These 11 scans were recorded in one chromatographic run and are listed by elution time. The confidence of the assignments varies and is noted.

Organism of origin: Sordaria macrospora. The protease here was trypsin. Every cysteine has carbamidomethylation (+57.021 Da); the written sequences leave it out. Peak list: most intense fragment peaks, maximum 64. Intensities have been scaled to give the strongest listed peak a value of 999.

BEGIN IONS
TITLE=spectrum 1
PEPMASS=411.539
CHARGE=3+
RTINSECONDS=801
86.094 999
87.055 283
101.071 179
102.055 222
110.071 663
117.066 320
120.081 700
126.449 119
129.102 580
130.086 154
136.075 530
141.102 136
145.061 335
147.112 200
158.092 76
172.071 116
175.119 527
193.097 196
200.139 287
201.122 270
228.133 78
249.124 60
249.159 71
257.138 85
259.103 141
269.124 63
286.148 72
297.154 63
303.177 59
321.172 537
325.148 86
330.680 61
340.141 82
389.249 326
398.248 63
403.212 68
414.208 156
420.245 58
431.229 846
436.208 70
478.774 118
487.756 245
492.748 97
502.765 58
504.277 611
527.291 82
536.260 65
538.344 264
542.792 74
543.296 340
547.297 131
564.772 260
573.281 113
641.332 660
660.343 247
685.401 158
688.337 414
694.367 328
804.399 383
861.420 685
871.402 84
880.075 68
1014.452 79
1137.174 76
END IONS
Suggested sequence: SGNLGYHDTLR (confidence 99%)
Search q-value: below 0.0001
Taxon: Sordaria macrospora
Residues whose order the peaks leave open: T9-L10
Fragment ions: imm(L/I) 86.094, y7 861.420, imm(H) 110.071, y5 641.332, y4 504.277, y5++ 321.172, imm(Y) 136.075, y1 175.119, y6 804.399, b2 145.061, y3 389.249, a2 117.066, internal-NL-CO 200.139, imm(N) 87.055, y10-NH3++ 564.772, y8++ 487.756, b3 259.103, internal-GN 172.071, y10++ 573.281, internal-NL 228.133, y1-NH3 158.092, y9-NH3++ 536.260

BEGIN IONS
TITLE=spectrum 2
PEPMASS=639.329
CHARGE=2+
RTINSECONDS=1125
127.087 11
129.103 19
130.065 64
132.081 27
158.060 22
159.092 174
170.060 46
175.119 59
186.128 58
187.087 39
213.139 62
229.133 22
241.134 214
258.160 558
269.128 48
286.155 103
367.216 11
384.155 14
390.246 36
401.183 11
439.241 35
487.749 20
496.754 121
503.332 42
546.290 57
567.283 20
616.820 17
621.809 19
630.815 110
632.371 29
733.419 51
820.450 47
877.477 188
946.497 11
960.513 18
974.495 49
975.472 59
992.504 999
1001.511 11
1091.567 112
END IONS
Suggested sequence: WVDLM[Oxidation]EKNVK (confidence 75%)
Fragment ions: y8 992.504, a2 258.160, y7 877.477, imm(W) 159.092, y8++ 496.754, y9 1091.567, precursor-NH3++ 630.815, b2 286.155, y8-NH3 975.472, y9++ 546.290, y8-H2O 974.495, y7++ 439.241, y8-H2O++ 487.749, y1-H2O 129.103, b3 401.183

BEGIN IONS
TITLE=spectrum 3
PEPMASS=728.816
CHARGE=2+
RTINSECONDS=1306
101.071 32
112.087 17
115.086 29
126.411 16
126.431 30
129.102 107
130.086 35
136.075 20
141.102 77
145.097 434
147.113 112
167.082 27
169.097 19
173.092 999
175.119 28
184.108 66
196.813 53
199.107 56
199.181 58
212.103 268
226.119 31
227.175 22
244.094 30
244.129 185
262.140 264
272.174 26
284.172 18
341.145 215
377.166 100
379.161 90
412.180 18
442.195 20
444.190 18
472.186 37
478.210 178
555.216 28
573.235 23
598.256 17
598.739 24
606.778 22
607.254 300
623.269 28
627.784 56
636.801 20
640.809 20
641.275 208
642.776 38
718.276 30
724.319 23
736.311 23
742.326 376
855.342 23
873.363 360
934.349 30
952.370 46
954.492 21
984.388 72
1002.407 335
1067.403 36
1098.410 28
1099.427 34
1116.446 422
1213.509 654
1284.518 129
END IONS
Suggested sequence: TAAPNEMTYTDDK (confidence 99%)
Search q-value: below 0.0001
Residues whose order the peaks leave open: T1-A2
Fragment ions: b2 173.092, y10 1213.509, a2 145.097, y9 1116.446, y6 742.326, y7 873.363, y8 1002.407, y10++ 607.254, internal-PN 212.103, y2 262.140, internal-PNE 341.145, y5 641.275, b3 244.129, y4 478.210, y1 147.113, y1-H2O 129.102, y3 377.166, internal-AP-CO 141.102, y8-H2O 984.388, internal-PN-CO 184.108, y11++ 642.776, internal-PNEM 472.186, y1-NH3 130.086, y9-NH3 1099.427, b3-H2O 226.119, internal-NE 244.094, y5-H2O 623.269, y10-NH3++ 598.739, internal-PNEMT 573.235, y6-H2O 724.319, imm(Y) 136.075, internal-AP 169.097, internal-APNE 412.180, y10-H2O++ 598.256

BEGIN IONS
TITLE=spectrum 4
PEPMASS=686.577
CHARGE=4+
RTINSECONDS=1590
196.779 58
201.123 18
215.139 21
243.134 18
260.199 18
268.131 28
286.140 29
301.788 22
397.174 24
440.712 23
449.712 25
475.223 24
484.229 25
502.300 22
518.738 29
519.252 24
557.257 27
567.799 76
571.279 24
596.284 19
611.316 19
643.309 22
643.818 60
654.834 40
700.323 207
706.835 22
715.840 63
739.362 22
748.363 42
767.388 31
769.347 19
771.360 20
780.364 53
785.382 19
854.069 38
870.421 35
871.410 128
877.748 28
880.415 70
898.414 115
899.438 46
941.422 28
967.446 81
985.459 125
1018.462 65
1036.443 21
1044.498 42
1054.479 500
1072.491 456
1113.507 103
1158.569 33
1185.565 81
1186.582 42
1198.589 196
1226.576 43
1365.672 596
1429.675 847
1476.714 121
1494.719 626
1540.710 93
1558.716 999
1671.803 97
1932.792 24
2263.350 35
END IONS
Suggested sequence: [Acetyl]-AATEREPTSSIEGSSPNRPQM[Oxidation]FHR (confidence 90%)
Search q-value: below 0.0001
Taxon: Sordaria macrospora
Residues whose order the peaks leave open: A1-T3, E4-R5, P7-T8, G13-S14, P16-R24
Fragment ions: y13 1558.716, y12 1429.675, y13-CH4SO 1494.719, y12-CH4SO 1365.672, b10-H2O 1054.479, b10 1072.491, b6 700.323, y9 1198.589, y15-NH3++ 871.410, b9 985.459, b8 898.414, y14 1671.803, y13-H2O 1540.710, b11 1185.565, b9-H2O 967.446, b8-H2O 880.415, a10 1044.498, b3 286.140, b3-H2O 268.131, b9-H2O++ 484.229, b8++ 449.712, b5 571.279, b4-H2O 397.174, b8-H2O++ 440.712, y12-NH3++ 706.835, y10++ 643.309, internal-IE-CO 215.139, y10-CH4SO++ 611.316, internal-IE 243.134, internal-SI 201.123

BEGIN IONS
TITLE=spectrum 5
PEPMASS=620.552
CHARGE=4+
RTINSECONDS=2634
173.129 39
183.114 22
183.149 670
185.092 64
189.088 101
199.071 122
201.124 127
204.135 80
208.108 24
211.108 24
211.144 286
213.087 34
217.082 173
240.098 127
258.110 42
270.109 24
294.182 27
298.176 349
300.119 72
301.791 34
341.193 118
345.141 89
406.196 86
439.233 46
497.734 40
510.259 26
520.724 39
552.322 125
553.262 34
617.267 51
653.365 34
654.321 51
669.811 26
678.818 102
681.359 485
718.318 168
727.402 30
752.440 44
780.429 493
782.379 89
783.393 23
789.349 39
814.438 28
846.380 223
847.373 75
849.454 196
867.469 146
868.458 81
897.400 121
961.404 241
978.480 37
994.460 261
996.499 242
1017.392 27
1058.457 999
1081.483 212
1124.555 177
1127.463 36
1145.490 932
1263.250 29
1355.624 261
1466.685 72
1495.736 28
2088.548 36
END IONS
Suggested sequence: KFYLEVSEQPISPDGATM[Oxidation]EHGK (confidence 99%)
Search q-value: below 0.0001
Taxon: Sordaria macrospora
Residues whose order the peaks leave open: K1-Y3, P10-I11, M18-E19, G21-K22
Fragment ions: y10 1058.457, y11 1145.490, internal-PI-CO 183.149, b6 780.429, b5 681.359, internal-PIS 298.176, internal-PI 211.144, y13 1355.624, y10-CH4SO 994.460, b8 996.499, y9 961.404, y8 846.380, b7-H2O 849.454, b9 1124.555, internal-SE 217.082, y6 718.318, b7 867.469, internal-EQ-H2O 240.098, internal-IS 201.124, b4 552.322, internal-SE-H2O 199.071, y9-CH4SO 897.400, y3 341.193, internal-SE-CO 189.088, y8-CH4SO 782.379, internal-SEQ 345.141, internal-YLE 406.196, y2 204.135, internal-SPD 300.119, internal-SP 185.092, y5 617.267, y6-CH4SO 654.321, b3 439.233, internal-EQ 258.110, y10-H2O++ 520.724, internal-IS-CO 173.129, y7 789.349, b8-H2O 978.480, y11-H2O 1127.463, internal-FYLE 553.262, a5 653.365, internal-PD 213.087, internal-PISPD 510.259, y13-NH3++ 669.811, internal-PDG 270.109, internal-IS-H2O 183.114

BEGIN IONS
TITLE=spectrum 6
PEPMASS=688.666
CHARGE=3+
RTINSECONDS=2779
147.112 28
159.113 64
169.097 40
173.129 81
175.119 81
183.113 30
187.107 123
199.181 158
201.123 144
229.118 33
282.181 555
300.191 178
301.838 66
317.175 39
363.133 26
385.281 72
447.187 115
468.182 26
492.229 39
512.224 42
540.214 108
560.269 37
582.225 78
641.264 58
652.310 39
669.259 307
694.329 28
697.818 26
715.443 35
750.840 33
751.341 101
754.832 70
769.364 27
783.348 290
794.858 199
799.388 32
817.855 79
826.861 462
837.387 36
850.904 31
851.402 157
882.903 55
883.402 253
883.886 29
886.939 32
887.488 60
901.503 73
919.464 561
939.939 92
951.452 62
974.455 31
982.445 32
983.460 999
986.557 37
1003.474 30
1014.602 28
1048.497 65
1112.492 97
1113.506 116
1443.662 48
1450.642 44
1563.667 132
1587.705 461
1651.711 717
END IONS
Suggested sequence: VSLISGGGSGHEPSFSSM[Oxidation]VGR (confidence 90%)
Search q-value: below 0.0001
Taxon: Sordaria macrospora
Residues whose order the peaks leave open: V1-S2, S5-G7, G8-H11, P13-S14, S16-G20
Fragment ions: y9 983.460, y17 1651.711, y9-CH4SO 919.464, b3-H2O 282.181, y17-CH4SO 1587.705, b3 300.191, b2 187.107, y10 1112.492, y1 175.119, y17-NH3++ 817.855, y10-CH4SO 1048.497, a2 159.113, y18++ 882.903, y15-CH4SO 1443.662, y14 1450.642, b2-H2O 169.097, y9++ 492.229, y6 652.310, y7 799.388, y20-NH3++ 974.455, y18-CH4SO++ 850.904

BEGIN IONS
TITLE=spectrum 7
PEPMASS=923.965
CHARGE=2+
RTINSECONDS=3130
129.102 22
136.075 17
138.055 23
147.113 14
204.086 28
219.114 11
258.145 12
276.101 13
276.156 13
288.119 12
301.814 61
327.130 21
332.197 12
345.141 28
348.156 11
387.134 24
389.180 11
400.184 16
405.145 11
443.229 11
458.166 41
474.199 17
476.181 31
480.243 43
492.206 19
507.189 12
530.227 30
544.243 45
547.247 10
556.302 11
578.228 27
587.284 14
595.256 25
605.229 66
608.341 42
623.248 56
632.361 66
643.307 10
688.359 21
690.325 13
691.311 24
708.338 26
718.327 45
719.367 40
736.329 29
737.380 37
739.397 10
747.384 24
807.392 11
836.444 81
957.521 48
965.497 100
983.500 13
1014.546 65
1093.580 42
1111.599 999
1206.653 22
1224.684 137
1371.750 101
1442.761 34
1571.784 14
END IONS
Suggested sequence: MGSEAFLPGPIDKEVEK (confidence 99%)
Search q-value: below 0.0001
Taxon: Sordaria macrospora
Residues whose order the peaks leave open: M1-S3, P10-I11, K13-V15
Fragment ions: y10 1111.599, y11 1224.684, y12 1371.750, y5 632.361, y9 1014.546, b6 623.248, y8 957.521, b7-H2O 718.327, internal-PGPID 480.243, internal-PGPIDK 608.341, y10-H2O 1093.580, b5-H2O 458.166, b5 476.181, b7 736.329, internal-GSEA 345.141, a7 708.338, a6 595.256, b4-H2O 387.134, y6 747.384, y1-H2O 129.102, b15 1571.784, y1 147.113, y2 276.156, b3 276.101, internal-AFL 332.197, y2-H2O 258.145, internal-SEA 288.119, y10++ 556.302, internal-AF 219.114, internal-EAF 348.156, b4 405.145

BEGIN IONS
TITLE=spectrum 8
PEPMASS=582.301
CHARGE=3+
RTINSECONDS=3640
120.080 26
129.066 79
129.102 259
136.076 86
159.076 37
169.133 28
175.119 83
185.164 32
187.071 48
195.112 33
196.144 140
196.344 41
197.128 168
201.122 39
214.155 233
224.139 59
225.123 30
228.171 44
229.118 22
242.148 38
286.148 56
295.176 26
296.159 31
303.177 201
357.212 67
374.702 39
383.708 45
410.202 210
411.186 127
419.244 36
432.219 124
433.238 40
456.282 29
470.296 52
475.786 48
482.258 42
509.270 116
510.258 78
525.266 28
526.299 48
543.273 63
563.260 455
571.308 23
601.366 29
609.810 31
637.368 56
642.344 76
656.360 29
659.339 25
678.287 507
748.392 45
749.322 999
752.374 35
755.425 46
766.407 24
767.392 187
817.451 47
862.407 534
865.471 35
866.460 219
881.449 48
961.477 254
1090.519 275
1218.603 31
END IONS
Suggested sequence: QIADVKEVIADMEQR (confidence 99%)
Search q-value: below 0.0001
Taxon: Sordaria macrospora
Residues whose order the peaks leave open: Q1-I2, A3-D4
Fragment ions: y6 749.322, y7 862.407, y5 678.287, y4 563.260, y9 1090.519, y8 961.477, a2 214.155, b8-NH3 866.460, b4-H2O 410.202, y2 303.177, b7-NH3 767.392, b4-NH3 411.186, y3 432.219, b5-H2O 509.270, y1 175.119, b5-NH3 510.258, internal-VKE 357.212, b2-H2O 224.139, b6-H2O 637.368, y2-NH3 286.148, internal-KEVI 470.296, internal-AD 187.071, b7-H2O++ 383.708, internal-VK 228.171, b8-H2O++ 433.238, internal-EV-CO 201.122, b2 242.148, internal-AD-CO 159.076, b8-H2O 865.471, y13++ 752.374, y10 1218.603, y10++ 609.810, b3-NH3 296.159, b2-NH3 225.123, internal-VKEV 456.282, b3-H2O 295.176, y11++ 659.339, b7-H2O 766.407, internal-EV 229.118

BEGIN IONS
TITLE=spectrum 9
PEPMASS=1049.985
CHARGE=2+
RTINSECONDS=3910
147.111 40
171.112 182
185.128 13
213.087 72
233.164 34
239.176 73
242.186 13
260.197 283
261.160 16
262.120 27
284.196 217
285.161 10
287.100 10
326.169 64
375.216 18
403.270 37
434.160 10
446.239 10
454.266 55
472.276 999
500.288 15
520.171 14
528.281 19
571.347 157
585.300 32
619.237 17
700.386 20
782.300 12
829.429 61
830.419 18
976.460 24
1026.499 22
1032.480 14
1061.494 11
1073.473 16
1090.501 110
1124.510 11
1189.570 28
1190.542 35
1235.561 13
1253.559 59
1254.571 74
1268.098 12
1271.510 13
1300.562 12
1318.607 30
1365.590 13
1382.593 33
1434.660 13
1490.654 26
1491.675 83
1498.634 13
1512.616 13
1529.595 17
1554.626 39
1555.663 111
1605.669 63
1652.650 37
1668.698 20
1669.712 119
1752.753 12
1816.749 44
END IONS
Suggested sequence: VALFNGDEYNM[Oxidation]EEVPDLK (confidence 99%)
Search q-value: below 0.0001
Taxon: Sordaria macrospora
Residues whose order the peaks leave open: V1-A2, N5-D7, P15-D16
Fragment ions: y4 472.276, y2 260.197, b3 284.196, b2 171.112, y5 571.347, y9 1090.501, y10 13C 1254.571, internal-PD 213.087, internal-EVP 326.169, y7 829.429, y10 1253.559, y4-H2O 454.266, y1 147.111, internal-LF-CO 233.164, y11 1382.593, b6-NH3 585.300, y11-CH4SO 1318.607, y10-CH4SO 1189.570, internal-FN 262.120, y13-CH4SO 1490.654, y8 976.460, y6 700.386, y14 1668.698, b5-NH3 528.281, internal-LF 261.160, y9-NH3 1073.473, internal-NM[Oxidation]EE 520.171, y10-H2O 1235.561, y2-H2O 242.186, internal-AL 185.128, y11-NH3 1365.590, internal-ALFN 446.239, internal-NGD 287.100

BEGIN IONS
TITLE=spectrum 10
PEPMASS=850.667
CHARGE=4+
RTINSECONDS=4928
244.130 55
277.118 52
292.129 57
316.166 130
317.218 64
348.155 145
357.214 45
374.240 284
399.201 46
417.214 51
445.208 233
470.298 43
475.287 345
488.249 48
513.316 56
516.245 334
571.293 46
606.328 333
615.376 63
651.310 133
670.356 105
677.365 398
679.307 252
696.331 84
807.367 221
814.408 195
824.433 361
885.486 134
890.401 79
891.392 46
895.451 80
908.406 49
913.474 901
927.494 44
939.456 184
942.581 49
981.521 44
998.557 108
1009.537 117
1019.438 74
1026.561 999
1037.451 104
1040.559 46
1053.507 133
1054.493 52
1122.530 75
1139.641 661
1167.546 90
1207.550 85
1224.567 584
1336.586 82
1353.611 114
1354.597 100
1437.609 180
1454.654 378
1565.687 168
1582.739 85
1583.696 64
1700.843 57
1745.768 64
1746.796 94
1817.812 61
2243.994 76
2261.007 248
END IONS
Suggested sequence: AKQENVSGVLLPAFEAYQTEGNNDFAMTGLGK (confidence 99%)
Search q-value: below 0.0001
Taxon: Sordaria macrospora
Residues whose order the peaks leave open: A1-V6, S7-G8, P12-A16, Y17-Q18, L30-K32
Fragment ions: b10 1026.561, b9 913.474, b11 1139.641, y12 1224.567, y7 677.365, y14 1454.654, y8 824.433, y5 475.287, internal-PAFEA 516.245, y6 606.328, y4 374.240, internal-PAFEAY 679.307, y21 2261.007, internal-PAFE 445.208, b8 814.408, y9 939.456, y15-NH3 1565.687, internal-AFE 348.155, y10 1053.507, internal-PAF 316.166, b10-NH3 1009.537, y13 1353.611, a10 998.557, b6 670.356, y11 1167.546, y12-NH3 1207.550, y13-NH3 1336.586, y21-NH3 2243.994, y16 1745.768, y3 317.218, internal-YQ 292.129, internal-VSG 244.130, internal-FE 277.118, y4-NH3 357.214

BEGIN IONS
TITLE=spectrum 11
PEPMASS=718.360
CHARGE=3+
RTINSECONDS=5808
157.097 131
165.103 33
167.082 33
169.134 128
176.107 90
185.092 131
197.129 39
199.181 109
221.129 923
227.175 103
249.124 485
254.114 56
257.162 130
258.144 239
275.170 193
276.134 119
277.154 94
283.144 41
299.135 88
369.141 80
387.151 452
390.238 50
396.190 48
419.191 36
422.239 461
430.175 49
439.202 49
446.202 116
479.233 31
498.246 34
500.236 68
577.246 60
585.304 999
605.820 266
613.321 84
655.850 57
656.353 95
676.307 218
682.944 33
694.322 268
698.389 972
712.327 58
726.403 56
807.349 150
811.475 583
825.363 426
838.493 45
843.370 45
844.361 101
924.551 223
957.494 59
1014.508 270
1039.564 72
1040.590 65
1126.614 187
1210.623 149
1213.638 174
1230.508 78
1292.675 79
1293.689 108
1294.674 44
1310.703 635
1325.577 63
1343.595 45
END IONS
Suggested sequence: TFFTGGTMPSSDLLLYFQK (confidence 99%)
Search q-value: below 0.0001
Taxon: Sordaria macrospora
Residues whose order the peaks leave open: T1-F2, T4-T7, Q18-K19
Fragment ions: y4 585.304, y5 698.389, a2 221.129, y11 1310.703, y6 811.475, b2 249.124, y3 422.239, internal-PSSD 387.151, b8-H2O 825.363, b7-H2O 694.322, y2-NH3 258.144, y7 924.551, y2 275.170, y9 1126.614, y10 1213.638, internal-PS-CO 157.097, internal-PS 185.092, y2-H2O 257.162, internal-FQ 276.134, internal-LL-CO 199.181, y11-NH3 1293.689, internal-LL 227.175, internal-LY 277.154, internal-PSSDLL 613.321, y11-H2O 1292.675, y8 1039.564, internal-PSSDL 500.236, b7 712.327, y11++ 655.850, internal-LLY 390.238, b3 396.190, b8 843.370, internal-PS-H2O 167.082, b4-H2O 479.233